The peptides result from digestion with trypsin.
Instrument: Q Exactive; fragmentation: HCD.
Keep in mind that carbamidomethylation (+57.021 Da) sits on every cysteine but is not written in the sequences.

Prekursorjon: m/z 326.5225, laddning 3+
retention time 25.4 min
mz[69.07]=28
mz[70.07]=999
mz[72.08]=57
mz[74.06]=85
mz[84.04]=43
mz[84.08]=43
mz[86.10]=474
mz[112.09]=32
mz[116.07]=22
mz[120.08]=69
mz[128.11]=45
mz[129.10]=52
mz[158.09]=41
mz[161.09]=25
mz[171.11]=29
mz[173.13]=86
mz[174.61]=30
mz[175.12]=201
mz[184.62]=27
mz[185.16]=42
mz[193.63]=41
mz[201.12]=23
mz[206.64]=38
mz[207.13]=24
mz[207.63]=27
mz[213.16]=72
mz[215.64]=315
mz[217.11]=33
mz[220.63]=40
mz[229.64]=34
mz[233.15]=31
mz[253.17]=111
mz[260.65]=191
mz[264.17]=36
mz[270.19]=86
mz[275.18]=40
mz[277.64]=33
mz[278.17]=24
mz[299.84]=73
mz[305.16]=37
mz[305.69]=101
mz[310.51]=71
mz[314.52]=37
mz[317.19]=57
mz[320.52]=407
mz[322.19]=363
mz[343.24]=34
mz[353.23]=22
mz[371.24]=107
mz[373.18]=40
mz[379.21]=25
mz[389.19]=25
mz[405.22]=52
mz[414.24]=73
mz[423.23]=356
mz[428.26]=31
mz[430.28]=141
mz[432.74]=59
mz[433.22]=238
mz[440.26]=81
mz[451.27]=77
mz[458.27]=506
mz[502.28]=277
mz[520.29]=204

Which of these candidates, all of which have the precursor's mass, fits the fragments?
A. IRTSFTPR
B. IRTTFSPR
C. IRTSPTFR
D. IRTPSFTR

The answer is C, IRTSPTFR.

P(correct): 99%
Peak annotations: [(70.07, "imm. P"), (458.27, "b4"), (86.10, "imm. L/I"), (320.52, "precursor-H2O+++"), (322.19, "y2"), (423.23, "y3"), (502.28, "y4-H2O"), (520.29, "y4"), (175.12, "y1"), (260.65, "y4++"), (430.28, "a4"), (253.17, "b2-NH3"), (371.24, "b3"), (270.19, "b2"), (74.06, "imm. T"), (440.26, "b4-H2O"), (120.08, "imm. F"), (432.74, "y7++"), (405.22, "y3-H2O"), (158.09, "y1-NH3"), (220.63, "b4-H2O++"), (305.16, "y2-NH3"), (229.64, "b4++"), (343.24, "a3"), (112.09, "imm. R-NH3"), (278.17, "b5++"), (353.23, "b3-H2O")]